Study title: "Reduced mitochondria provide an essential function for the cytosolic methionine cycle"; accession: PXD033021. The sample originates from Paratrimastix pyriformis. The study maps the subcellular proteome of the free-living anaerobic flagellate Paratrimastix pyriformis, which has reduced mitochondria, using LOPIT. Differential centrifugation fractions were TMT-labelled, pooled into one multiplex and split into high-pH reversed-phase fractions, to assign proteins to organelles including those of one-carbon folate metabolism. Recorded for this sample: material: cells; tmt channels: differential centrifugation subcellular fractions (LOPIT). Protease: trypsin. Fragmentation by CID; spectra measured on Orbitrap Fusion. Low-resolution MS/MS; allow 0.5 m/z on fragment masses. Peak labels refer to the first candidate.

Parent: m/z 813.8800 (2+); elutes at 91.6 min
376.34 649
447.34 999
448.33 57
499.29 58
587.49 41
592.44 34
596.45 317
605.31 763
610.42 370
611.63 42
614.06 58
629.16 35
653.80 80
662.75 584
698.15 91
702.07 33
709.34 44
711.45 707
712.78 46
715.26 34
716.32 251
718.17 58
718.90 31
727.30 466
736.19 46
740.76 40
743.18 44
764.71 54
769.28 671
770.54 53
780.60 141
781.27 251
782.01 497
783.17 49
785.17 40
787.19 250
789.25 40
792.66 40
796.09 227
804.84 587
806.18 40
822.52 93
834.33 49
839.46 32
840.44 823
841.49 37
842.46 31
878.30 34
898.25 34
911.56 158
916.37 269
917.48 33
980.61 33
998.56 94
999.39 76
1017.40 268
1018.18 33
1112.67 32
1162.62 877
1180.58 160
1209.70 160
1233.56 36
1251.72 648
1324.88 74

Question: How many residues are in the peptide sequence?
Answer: Length: 12 residues.

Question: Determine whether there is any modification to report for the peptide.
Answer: Yes. Modification list: acetylation on the N-terminus and a TMT 6/10/11-plex tag on K12.

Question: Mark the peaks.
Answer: 376.34 y1+, 447.34 y2+, 448.33 y2+ M+1, 592.44 y3-H2O+, 605.31 y9++, 610.42 y3+, 629.16 b5+, 662.75 y10++, 698.15 b6-H2O+, 711.45 y4+, 716.32 b6+, 727.30 y11++, 769.28 b7-H2O+, 787.19 b7+, 804.84 parent-H2O++, 822.52 y5-H2O+, 840.44 y5+, 841.49 y5+ M+1, 911.56 y6+, 916.37 b8+, 917.48 b8+ M+1, 980.61 y7-H2O+, 998.56 y7+, 1017.40 b9+, 1112.67 y8+, 1180.58 b10+, 1209.70 y9+, 1233.56 b11-H2O+

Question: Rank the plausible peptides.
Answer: (ac)-MEDPNSAETYAK(tmt) [firm]

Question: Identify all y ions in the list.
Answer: y1, y2, y3, y4, y5, y6, y7, y8, y9, y10 and y11.